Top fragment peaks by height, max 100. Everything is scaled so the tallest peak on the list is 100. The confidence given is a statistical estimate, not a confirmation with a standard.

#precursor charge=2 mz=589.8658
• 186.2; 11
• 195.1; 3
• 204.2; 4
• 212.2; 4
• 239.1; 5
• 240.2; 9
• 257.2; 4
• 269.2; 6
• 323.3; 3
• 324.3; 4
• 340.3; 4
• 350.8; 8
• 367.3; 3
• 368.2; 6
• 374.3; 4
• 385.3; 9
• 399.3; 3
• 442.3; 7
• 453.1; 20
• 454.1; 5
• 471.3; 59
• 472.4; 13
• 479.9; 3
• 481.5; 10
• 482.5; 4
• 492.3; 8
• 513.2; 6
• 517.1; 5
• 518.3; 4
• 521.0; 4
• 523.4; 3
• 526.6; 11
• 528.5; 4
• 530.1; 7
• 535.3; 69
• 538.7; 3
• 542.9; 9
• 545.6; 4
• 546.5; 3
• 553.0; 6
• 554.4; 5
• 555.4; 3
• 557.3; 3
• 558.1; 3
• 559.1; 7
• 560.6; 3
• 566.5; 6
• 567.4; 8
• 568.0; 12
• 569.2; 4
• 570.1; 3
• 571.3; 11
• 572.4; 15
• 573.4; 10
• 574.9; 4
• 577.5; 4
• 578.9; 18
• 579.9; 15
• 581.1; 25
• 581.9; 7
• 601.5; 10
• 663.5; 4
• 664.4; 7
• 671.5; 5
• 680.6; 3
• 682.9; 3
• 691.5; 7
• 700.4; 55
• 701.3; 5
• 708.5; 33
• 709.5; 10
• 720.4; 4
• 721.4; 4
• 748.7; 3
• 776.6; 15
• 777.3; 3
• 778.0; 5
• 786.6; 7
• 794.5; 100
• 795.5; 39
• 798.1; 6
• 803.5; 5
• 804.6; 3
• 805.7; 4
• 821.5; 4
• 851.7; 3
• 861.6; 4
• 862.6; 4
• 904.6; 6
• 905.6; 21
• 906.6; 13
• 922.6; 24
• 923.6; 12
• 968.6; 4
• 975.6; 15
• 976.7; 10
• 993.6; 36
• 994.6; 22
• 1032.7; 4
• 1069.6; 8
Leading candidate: [+57.0215]-KAQPLLPGIGK
Probability correct: 55%
Other candidates: K[+57.0215]AQPLLPGIGK, probability 35%
Organism: Mycobacterium tuberculosis
Precursor neutral mass: 1177.717 Da
Explained peaks for the first candidate: y(2) 204.2, y(4) 374.3, y(5) 471.3, y(8) 794.5, y(9) 922.6, y(10) 993.6, b(1) 186.2, b(2) 257.2, b(3) 385.3, b(6) 708.5, b(8) 862.6, b(9) 975.6, b(10) 1032.7, y(8)-18 776.6, y(9)-17 905.6, b(2)-18 239.1, b(2)-17 240.2, b(3)-18 367.3, b(3)-17 368.2, b(6)-17 691.5, y(6)-17 or a(5) 567.4, p-18(2+) 581.1, y(5) 13C 472.4, b(6) 13C 709.5, y(8) 13C 795.5, y(9)-17 13C 906.6, y(9) 13C 923.6, b(9) 13C 976.7, y(10) 13C 994.6

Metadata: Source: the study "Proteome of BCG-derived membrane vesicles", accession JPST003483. This sample is of Mycobacterium tuberculosis variant bovis BCG origin. The sample: strain: BCG; material: membrane vesicles; extract: SDS-PAGE in-gel tryptic digest. Peptides were produced with trypsin as the protease. Acquisition instrument: LTQ Orbitrap Velos Pro. MS2 resolution: low (0.5 m/z tolerance).